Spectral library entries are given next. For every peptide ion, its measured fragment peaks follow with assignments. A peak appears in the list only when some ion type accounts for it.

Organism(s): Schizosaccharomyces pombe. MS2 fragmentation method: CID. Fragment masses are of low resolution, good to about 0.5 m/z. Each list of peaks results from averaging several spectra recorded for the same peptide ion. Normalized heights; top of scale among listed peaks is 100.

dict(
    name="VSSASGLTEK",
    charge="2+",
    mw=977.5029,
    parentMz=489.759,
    mz=[387.70,480.80,792.40,634.40,879.50,793.40,705.40,276.20,377.20,473.30,774.40,187.10],
    rel=[100,68,32,13,6,5,5,4,4,4,4,4],
    assignment=["y8-H2O^2","prec-H2O^2","y8","y6","y9","y8 M+1","y7","y2","y3","y4-NH3","y8-H2O","b2"]
)
Certainty: 0.99

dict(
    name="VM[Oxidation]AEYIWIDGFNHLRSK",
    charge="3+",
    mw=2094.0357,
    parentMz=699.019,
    mz=[925.20,889.70,825.20,916.40,743.60,998.80,958.50,479.90,959.60],
    rel=[100,14,14,9,8,8,5,4,3],
    assignment=["y15^2","y14^2","y13^2","y15-H2O^2 or y15-NH3^2","y12^2","y16^2","y8","y8^2","y8 M+1"]
)
Certainty: 0.99